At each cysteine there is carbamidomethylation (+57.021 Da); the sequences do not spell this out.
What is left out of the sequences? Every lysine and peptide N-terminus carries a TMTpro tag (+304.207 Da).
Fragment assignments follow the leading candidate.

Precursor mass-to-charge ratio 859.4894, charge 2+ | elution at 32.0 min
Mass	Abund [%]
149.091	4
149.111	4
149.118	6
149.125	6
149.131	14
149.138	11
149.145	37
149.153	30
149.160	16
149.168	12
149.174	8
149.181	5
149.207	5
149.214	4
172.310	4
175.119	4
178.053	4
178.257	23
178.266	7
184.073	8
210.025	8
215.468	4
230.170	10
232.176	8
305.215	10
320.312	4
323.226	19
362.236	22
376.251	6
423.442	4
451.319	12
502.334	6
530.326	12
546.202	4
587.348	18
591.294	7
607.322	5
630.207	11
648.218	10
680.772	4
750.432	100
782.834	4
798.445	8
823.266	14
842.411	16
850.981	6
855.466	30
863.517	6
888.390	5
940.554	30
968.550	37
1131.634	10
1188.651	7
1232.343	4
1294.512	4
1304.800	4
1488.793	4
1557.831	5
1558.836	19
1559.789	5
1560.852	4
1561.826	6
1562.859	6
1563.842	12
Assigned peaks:
| m/z | ion |
|---|---|
| 451.32 | y1 +K |
| 750.43 | y4 +P(ox)GE |
| 863.52 | y5 +I |
| 1131.63 | y8 +PNG |
| 1188.65 | y9 +G |
| 362.24 | b1 +G |
| 530.33 | b3 +PA |
| 587.35 | b4 +G |
| 798.45 | b6 +PN |
| 855.47 | b7 +G |
| 968.55 | b8 +I |
| 502.33 | a3 |
| 940.55 | a8 |
| 850.98 | precursor-NH3++ |
| 305.22 | intact tag |
Likeliest peptide: GPAGPNGIP(ox)GEK (more likely than not)
Precursor neutral mass: 1716.964 Da

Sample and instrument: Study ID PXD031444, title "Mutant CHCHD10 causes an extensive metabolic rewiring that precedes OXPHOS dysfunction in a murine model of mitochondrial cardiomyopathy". The sample was prepared from Mus musculus. Sample details: material: heart. Peptides were produced with trypsin as the protease. Note that the data were acquired on Orbitrap Fusion Lumos with HCD fragmentation.